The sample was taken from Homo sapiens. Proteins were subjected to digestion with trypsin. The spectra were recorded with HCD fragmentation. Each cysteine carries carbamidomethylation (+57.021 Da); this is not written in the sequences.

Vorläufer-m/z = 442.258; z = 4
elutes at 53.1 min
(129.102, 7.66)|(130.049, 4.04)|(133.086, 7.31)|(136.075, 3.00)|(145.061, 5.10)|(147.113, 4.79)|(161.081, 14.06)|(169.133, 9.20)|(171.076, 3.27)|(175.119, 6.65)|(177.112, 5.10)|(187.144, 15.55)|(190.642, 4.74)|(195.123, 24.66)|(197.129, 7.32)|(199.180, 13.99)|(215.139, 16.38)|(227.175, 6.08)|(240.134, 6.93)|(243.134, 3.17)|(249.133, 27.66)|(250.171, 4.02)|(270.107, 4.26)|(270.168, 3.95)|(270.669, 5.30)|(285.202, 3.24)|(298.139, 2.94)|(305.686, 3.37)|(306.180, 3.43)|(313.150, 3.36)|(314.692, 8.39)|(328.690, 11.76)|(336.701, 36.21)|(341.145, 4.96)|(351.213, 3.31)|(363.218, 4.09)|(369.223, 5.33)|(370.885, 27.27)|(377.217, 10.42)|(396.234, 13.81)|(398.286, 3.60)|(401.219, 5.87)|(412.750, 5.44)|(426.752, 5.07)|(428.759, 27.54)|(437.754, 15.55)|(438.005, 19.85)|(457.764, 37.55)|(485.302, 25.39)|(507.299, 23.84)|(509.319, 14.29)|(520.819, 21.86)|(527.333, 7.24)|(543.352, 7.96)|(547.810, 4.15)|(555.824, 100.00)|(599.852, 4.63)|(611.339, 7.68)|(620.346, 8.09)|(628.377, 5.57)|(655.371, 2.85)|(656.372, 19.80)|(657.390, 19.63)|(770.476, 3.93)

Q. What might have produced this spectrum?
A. RKLEEPVLEFRPPR
Assignment confidence: 99%

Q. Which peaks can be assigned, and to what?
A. PV-28 internal 169.13 | y1 175.12 | b3-18^2 190.64 | PV internal 197.13 | LE-28 internal 215.14 | LE internal 243.13 | b2 285.20 | b5^2 328.69 | y5^2 336.70 | y3-18 351.21 | y3 369.22 | y9^3 370.89 | b6^2 377.22 | b3 398.29 | y6^2 401.22 | b7^2 426.75 | parent-18^4 437.75 | parent-17^4 438.01 | y7^2 457.76 | y8^2 507.30 | b4-18 509.32 | b4 527.33 | b9^2 547.81 | y9^2 555.82 | y10-18^2 611.34 | y10^2 620.35 | a5 628.38 | y5-17 655.37 | b5 656.37

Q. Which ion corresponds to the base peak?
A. Assignment for m/z 555.824: y9^2, i.e. the last 9 residues (PVLEFRPPR), charge 2+.

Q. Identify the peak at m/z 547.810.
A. The peak at m/z 547.810 is assigned to b9^2, which represents the first 9 residues (RKLEEPVLE), charge 2+.

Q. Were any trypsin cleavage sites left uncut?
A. Missed after R1 and K2; count 2.

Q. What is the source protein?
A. Zinc finger protein 532 (ZNF532, Q9HCE3), residues 1143 to 1156.